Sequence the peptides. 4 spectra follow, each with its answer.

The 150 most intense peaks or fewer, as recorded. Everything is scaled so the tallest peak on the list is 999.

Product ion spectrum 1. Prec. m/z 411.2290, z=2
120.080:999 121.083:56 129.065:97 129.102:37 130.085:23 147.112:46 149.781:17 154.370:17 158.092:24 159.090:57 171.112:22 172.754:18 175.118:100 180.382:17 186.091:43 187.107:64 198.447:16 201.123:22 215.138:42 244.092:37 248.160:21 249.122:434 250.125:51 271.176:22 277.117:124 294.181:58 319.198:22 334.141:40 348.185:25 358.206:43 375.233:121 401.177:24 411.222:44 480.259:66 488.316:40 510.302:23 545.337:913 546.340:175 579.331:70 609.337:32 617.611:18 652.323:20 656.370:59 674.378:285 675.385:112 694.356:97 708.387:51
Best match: FEGLSLR
Probability: 99%
What each peak is:
| m/z | ion |
|---|---|
| 120.080 | immonium F |
| 121.083 | immonium F+i |
| 158.092 | y1-17 |
| 171.112 | internal GL |
| 175.118 | y1 |
| 201.123 | internal LS |
| 249.122 | a2 |
| 250.125 | a2+i |
| 271.176 | y2-17 |
| 277.117 | b2 |
| 334.141 | b3 |
| 358.206 | y3-17 |
| 375.233 | y3 |
| 488.316 | y4 |
| 545.337 | y5 |
| 546.340 | y5+i |
| 656.370 | y6-18 |
| 674.378 | y6 |
| 675.385 | y6+i |

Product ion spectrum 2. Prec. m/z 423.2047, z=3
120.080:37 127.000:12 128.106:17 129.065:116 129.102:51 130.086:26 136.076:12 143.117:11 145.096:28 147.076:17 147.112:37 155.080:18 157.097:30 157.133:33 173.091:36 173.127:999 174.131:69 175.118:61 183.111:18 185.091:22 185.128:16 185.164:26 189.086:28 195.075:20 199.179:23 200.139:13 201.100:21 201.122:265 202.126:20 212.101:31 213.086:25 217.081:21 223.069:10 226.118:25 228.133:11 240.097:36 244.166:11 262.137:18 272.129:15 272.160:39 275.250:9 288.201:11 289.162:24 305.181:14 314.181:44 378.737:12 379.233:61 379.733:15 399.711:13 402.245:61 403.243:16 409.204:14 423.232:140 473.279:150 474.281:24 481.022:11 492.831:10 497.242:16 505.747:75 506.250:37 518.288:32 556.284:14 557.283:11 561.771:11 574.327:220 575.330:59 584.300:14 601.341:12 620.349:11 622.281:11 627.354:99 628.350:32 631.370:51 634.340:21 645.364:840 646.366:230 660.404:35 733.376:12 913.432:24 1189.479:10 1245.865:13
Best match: EQPDNKFFDK
Probability: 90%
What each peak is:
| m/z | ion |
|---|---|
| 120.080 | immonium F |
| 129.102 | y1-18 |
| 130.086 | y1-17 |
| 147.112 | y1 |
| 240.097 | b2-18 |
| 262.137 | y2 |
| 399.711 | y6^2 |
| 409.204 | y3 |
| 497.242 | y8-17^2 |
| 505.747 | y8^2 |
| 506.250 | y8^2+i |
| 913.432 | y7 |

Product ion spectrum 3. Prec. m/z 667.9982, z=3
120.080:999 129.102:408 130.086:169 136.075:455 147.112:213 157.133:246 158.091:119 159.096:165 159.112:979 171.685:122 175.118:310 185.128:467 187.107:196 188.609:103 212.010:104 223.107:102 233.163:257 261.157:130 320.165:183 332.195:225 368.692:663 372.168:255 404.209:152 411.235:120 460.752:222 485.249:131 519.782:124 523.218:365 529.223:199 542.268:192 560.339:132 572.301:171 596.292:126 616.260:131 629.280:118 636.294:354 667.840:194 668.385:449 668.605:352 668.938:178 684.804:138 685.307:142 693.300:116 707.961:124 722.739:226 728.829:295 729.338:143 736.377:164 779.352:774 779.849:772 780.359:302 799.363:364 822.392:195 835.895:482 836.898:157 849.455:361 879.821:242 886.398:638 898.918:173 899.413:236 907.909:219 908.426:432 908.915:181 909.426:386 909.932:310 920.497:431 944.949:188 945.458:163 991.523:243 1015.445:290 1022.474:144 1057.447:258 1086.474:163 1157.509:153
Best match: LAFLTAQSLHDDANGC[Carbamidomethyl]LR
Probability: 90%
What each peak is:
| m/z | ion |
|---|---|
| 120.080 | immonium F |
| 157.133 | a2 |
| 158.091 | y1-17 |
| 175.118 | y1 |
| 185.128 | b2 |
| 332.195 | b3 |
| 529.223 | y9^2 |
| 629.280 | y11^2 |
| 684.804 | y12-17^2 |
| 685.307 | y12-17^2+i |
| 728.829 | y13^2 |
| 779.352 | y14^2 |
| 779.849 | y14^2+i |
| 835.895 | y15^2 |
| 944.949 | y17^2 |
| 945.458 | y17^2+i |
| 1057.447 | y9 |

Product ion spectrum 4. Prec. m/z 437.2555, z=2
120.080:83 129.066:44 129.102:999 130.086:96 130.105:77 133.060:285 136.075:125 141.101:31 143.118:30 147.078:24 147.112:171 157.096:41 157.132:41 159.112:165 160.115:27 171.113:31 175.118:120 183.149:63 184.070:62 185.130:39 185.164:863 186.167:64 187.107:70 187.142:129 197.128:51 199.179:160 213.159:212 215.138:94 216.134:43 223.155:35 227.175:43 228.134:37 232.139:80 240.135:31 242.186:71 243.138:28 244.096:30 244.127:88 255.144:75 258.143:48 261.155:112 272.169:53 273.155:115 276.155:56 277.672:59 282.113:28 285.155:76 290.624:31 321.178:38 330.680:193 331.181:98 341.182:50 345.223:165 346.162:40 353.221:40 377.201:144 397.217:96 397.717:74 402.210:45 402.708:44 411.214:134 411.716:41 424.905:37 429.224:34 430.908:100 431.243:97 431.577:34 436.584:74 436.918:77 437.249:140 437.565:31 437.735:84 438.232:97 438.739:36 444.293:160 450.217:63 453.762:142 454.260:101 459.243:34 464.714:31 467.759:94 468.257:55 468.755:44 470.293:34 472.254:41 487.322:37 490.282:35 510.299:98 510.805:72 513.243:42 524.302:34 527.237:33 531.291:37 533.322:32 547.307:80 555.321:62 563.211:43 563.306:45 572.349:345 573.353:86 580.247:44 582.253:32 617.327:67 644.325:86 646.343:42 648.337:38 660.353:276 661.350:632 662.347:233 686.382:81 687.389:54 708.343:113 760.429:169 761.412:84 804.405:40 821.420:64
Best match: LVNGLTEK
Probability: 99%
What each peak is:
| m/z | ion |
|---|---|
| 129.102 | y1-18 |
| 130.086 | y1-17 |
| 130.105 | y1-18+i |
| 147.112 | y1 |
| 185.164 | a2 |
| 186.167 | a2+i |
| 213.159 | b2 |
| 258.143 | y2-18 |
| 276.155 | y2 |
| 285.155 | internal NGL |
| 377.201 | y3 |
| 490.282 | y4 |
| 547.307 | y5 |
| 644.325 | y6-17 |
| 661.350 | y6 |
| 662.347 | y6+i |
| 760.429 | y7 |

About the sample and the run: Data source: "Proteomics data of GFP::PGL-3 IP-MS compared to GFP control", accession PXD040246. In terms of species, the sample is from Caenorhabditis elegans. The sample: material: embryos; treatment: heat stress (26 °C); extract: GFP-Trap immunoprecipitation. Digestion enzyme: trypsin. Instrument: Orbitrap Exploris 480; fragmentation: HCD.